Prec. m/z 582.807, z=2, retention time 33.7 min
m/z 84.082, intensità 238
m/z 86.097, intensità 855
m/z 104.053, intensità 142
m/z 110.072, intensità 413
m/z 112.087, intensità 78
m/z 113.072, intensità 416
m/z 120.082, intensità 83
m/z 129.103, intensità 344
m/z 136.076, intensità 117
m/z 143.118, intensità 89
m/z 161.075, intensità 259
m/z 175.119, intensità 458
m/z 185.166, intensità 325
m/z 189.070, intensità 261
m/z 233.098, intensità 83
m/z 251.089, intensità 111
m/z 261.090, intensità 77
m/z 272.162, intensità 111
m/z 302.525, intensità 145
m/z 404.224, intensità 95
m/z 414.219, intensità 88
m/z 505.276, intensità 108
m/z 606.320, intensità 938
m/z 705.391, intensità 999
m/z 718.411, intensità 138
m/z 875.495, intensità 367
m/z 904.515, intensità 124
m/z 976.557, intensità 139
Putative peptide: GMTGLVTTAASR (prob. 99%)
Chemical formula: C47H85N15O17S
Calculated monoisotopic mass: 1163.5969 Da
Cleavages seen: 7 of 11
Residues whose order the peaks leave open: G1-M2, G4-L5, A9-S11
Assignments:
- 175.119: y1
- 404.224: y4
- 505.276: y5
- 606.320: y6
- 705.391: y7
- 875.495: y9
- 976.557: y10
- 189.070: b2
- 161.075: a2
- 233.098: internal MT
- 272.162: internal TGL
- 86.097: imm. L/I
- 104.053: imm. M
- 112.087: imm. R-17

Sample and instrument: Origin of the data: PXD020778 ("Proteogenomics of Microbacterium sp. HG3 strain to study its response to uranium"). The sample material stems from Microbacterium sp. The sample: strain: HG3. Proteins were digested with trypsin. Instrument for these spectra: Q Exactive HF.